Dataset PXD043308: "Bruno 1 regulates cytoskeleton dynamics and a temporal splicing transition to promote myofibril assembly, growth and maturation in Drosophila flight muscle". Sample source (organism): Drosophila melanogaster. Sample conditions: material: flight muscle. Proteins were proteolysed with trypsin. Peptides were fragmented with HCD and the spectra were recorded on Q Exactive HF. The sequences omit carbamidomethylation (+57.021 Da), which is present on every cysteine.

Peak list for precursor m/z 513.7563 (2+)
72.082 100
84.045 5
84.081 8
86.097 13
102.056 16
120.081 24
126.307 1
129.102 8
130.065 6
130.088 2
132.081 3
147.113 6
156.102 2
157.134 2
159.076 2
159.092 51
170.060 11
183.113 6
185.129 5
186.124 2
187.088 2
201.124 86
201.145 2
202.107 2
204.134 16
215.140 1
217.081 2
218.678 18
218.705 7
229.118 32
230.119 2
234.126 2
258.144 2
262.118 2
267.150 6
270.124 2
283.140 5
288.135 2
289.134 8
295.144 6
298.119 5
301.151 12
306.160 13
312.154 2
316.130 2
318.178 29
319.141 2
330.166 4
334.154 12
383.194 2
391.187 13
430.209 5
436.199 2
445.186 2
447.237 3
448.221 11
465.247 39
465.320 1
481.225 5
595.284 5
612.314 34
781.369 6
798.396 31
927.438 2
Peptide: VEWFFNGK
Probability correct: 99%
Mods: none
Calculated monoisotopic mass: 1025.4971 Da
Explained intensity: 83%
Measured neutral mass: 1025.498 Da
Order not shown by the fragments: none
Fragment matches: 72.082 imm V, 84.045 imm E-H2O, 84.081 imm K-NH3, 102.056 imm E, 120.081 imm F, 129.102 y1-H2O, 130.088 y1-NH3, 147.113 y1, 159.092 imm W, 186.124 y2-H2O, 201.124 a2, 204.134 y2, 229.118 b2, 234.126 internal-FN-CO, 262.118 internal-FN, 267.150 internal-FF-CO, 288.135 internal-EW-CO, 295.144 internal-FF, 298.119 internal-EW-H2O, 301.151 y3-NH3, 306.160 internal-WF-CO, 316.130 internal-EW, 318.178 y3, 319.141 internal-FNG, 334.154 internal-WF, 391.187 y6-NH3++, 447.237 y4-H2O, 448.221 y4-NH3, 465.247 y4, 481.225 internal-WFF, 595.284 y5-NH3, 612.314 y5, 781.369 y6-NH3, 798.396 y6, 927.438 y7